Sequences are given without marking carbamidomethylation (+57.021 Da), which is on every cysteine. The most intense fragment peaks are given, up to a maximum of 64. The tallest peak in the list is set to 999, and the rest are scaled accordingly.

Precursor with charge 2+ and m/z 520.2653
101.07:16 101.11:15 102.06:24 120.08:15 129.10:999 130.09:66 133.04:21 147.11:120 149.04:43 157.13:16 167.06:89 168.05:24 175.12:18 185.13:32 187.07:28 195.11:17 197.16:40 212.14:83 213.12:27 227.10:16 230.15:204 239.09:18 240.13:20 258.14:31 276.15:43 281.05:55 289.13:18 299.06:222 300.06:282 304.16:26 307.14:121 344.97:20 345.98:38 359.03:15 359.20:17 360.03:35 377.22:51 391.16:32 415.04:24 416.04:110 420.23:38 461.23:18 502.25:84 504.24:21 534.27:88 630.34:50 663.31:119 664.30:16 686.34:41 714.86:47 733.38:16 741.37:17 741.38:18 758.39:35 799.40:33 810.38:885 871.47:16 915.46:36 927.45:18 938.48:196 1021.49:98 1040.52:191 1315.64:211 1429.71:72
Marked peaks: y1 147.11 | y2 307.14 | y3 420.23 | y4 534.27 | y5 663.31 | y6 810.38 | y7 938.48 | b2 230.15 | b3 377.22 | b6 733.38 | y1-H2O 129.10 | y1-NH3 130.09 | y2-H2O 289.13 | y7-NH3²⁺ 461.23 | b2-H2O 212.14 | b2-NH3 213.12 | b3-H2O 359.20 | int(FEN) 391.16 | immonium K 101.11 | immonium E 102.06 | immonium F 120.08 | immonium C(cam) 133.04
Proposed peptides:
#1 TKFENLCK (0.99)
Chemical formula: C45H74N12O14S
Error: -0.7 ppm
Matched intensity: 58%
Bonds covered: 7 of 7
Order taken from the database: none

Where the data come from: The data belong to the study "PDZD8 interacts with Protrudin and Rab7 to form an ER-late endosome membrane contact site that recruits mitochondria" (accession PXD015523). The sample was obtained from Homo sapiens. Sample conditions: strain: HCT116; material: cells; treatment: DSP crosslinking; extract: immunoprecipitation, on-bead tryptic digest. Enzymatic digestion was performed using trypsin. Source instrument: Q Exactive Plus. Fragments with a clear isotope pattern were recalculated as singly charged ions.